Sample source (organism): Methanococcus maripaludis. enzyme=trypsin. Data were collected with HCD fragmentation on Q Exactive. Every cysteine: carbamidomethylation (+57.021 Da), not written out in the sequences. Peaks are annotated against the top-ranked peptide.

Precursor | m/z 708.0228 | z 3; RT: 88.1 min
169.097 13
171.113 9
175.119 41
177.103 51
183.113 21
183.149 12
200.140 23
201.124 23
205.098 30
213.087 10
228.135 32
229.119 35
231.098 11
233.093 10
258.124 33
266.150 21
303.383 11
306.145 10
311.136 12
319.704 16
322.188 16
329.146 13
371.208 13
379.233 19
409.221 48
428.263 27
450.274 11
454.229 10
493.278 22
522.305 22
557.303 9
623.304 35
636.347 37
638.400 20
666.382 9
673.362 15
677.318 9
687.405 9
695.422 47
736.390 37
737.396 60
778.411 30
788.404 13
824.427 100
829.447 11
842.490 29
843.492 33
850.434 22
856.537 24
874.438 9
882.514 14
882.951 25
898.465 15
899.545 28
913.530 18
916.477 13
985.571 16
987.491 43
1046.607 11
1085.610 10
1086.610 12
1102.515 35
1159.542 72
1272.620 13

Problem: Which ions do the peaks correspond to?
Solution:
175.119 y1 +R
322.188 y2 +F
409.221 y3 +S
522.305 y4 +I
636.347 y5 +N
737.396 y6 +T
824.427 y7 +S
987.491 y8 +Y
1102.515 y9 +D
1159.542 y10 +G
1272.620 y11 +L
882.951 y16++
229.119 b2 +LD
623.304 b6
736.390 b7 +I
850.434 b8 +N
874.438 y16-NH3++
201.124 a2
169.097 int. PA
171.113 int. LG
200.140 int. IN-CO
228.135 int. IN
266.150 int. PPA
379.233 int. PPAI
493.278 int. PPAIN

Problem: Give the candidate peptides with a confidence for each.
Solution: LDEPPAINLGDYSTNISFR, very strong, 99%

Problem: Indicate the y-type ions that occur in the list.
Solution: y1, y2, y3, y4, y5, y6, y7, y8, y9, y10, y11 and y16.

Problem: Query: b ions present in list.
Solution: b2, b6, b7 and b8.